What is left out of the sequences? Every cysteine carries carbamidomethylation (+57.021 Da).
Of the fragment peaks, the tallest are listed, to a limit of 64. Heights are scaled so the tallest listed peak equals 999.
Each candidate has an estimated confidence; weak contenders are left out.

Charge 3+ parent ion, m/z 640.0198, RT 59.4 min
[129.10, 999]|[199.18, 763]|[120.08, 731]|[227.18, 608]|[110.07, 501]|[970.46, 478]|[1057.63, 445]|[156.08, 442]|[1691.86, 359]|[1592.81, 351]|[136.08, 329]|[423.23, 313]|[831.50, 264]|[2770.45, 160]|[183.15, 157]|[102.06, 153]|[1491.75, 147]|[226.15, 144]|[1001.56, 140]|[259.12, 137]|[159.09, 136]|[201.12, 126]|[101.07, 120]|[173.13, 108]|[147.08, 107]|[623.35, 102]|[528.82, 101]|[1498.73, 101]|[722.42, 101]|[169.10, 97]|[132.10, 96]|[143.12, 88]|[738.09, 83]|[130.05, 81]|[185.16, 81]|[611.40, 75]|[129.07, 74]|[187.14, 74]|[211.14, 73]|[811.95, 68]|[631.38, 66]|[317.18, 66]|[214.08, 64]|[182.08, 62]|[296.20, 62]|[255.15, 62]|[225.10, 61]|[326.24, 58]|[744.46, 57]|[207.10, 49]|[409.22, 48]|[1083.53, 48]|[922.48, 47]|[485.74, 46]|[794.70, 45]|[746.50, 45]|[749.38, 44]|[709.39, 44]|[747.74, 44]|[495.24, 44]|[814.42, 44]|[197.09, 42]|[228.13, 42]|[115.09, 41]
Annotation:
156.08: y1
255.15: y2
423.23: y4
970.46: y9
485.74: y9^2
1083.53: y10
1491.75: y14
1592.81: y15
1691.86: y16
227.18: b2
326.24: b3
199.18: a2
169.10: internal PA
173.13: internal VT-CO
183.15: internal LP-CO
201.12: internal VT
211.14: internal LP
225.10: internal SH
409.22: internal LASH
110.07: Imm-H
120.08: Imm-F
First choice: LLVTLASHLPSDFTPAVH, 0.90
Modified residues: none
Mass error: +0.8 ppm
Bonds covered: 8 of 17
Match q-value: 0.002
Species: Bos taurus
Order taken from the database: L5-H8, P10-T14, P15-A16

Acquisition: The sample analysed here came from Mus musculus. The experiment did not involve protease digestion of the sample. Spectrometer: Q Exactive.